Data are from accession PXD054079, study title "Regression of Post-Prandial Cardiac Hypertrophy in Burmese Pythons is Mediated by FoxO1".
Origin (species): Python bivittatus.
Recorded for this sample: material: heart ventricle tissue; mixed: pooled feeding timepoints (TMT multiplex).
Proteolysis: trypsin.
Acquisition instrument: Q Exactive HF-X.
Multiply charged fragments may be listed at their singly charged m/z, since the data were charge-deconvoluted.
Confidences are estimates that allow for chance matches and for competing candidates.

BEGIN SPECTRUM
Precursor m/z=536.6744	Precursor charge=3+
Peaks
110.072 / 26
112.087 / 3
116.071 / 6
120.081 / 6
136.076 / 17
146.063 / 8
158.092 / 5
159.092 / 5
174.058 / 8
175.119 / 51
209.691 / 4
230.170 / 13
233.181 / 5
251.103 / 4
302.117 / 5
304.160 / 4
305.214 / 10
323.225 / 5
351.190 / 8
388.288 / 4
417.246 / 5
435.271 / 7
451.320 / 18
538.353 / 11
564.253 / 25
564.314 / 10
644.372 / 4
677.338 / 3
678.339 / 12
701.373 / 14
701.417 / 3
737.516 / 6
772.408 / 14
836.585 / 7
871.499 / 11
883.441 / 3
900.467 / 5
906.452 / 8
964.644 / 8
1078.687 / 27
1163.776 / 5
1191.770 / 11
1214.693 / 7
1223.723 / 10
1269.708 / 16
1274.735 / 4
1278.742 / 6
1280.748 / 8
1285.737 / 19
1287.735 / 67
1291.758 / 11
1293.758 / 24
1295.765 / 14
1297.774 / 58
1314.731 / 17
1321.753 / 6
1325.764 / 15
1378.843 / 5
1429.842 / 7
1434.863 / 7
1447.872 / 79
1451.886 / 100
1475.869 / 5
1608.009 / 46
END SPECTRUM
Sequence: [+304.2071]-K[+304.2071]VQNILER
Conf.: 0.90
Other possibilities: none close
Modifications: a TMTpro tag on the N-terminus and a TMTpro tag on K1; Molecular formula: C59[13C]14H128N16[15N]4O19; Monoisotopic mass: 1607.0016 Da; Mass error: -0.1 ppm; Backbone bonds with an ion: 7 of 7; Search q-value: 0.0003; From protein: BAG family molecular chaperone regulator 3 isoform X1 (BAG3, A0A9F2R0U2); Protein positions: 463-470; Species: Python bivittatus; Stretches of unproven order: none
Peaks accounted for:
112.09 → immonium R-NH3
158.09 → y1-NH3
175.12 → y1
304.16 → y2
305.21 → tag ion
417.25 → y3
644.37 → y5
737.52 → b1
836.59 → b2
871.50 → y7
964.64 → b3
1078.69 → b4
1163.78 → a5
1191.77 → b5
1608.01 → parent